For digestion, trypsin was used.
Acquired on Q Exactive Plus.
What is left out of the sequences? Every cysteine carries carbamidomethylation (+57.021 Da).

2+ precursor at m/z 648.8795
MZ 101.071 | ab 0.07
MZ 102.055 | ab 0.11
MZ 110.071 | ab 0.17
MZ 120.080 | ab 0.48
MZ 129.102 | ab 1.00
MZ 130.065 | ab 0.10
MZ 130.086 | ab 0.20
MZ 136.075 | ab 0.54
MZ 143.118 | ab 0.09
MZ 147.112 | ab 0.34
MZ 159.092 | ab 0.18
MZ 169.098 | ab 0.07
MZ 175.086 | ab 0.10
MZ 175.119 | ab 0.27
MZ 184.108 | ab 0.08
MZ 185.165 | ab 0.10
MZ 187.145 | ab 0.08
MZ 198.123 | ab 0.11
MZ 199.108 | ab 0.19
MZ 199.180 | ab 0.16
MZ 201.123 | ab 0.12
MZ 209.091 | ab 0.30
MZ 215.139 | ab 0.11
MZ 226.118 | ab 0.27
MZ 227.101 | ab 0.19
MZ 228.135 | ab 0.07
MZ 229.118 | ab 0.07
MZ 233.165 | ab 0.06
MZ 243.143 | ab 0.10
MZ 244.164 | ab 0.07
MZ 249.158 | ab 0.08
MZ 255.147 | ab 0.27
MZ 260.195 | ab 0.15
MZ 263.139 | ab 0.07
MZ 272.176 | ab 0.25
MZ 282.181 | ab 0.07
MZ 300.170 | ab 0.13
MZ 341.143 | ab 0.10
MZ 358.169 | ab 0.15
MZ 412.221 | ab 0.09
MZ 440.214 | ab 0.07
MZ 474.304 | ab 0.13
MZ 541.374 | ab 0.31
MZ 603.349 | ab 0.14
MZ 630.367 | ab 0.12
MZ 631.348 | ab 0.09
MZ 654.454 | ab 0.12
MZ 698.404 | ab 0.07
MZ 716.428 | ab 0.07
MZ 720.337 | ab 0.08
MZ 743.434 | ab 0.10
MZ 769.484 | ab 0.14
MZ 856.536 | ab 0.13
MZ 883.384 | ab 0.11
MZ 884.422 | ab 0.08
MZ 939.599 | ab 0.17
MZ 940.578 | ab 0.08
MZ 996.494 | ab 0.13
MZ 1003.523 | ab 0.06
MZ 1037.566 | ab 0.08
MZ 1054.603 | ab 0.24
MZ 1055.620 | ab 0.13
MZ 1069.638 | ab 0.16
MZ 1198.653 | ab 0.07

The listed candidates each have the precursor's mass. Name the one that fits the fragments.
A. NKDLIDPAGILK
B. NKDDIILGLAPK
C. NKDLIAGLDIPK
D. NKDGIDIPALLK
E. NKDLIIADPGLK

The answer is D. A count of matched b and y ions gives 7 for A, 6 for B, 6 for C, 10 for D and 7 for E.

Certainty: 0.99
Peak assignments: 129.102: y1-H2O; 130.086: y1-NH3; 147.112: y1; 226.118: b2-NH3; 243.143: b2; 260.195: y2; 282.181: internal-IPA; 341.143: b3-NH3; 358.169: b3; 541.374: y5; 654.454: y6; 769.484: y7; 939.599: y9; 1037.566: b10; 1054.603: y10